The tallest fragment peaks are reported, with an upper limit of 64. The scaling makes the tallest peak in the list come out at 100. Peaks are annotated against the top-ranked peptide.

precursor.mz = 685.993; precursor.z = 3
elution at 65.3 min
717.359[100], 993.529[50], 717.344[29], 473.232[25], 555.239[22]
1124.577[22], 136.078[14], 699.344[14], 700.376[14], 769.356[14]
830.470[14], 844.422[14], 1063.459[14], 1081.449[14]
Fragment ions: 717.359 = y7; 993.529 = y9; 1124.577 = y10; 136.078 = Imm-Y; 769.356 = b7; 830.470 = y8; 1063.459 = b9
Suggested sequence: NQDSINPYMYLPFGSGPR (60%); or none of these (40%)
Neutral mass: 2054.957 Da

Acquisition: The sample material stems from Mus musculus. The protease used was trypsin. Mass spectrometer used: TripleTOF 5600.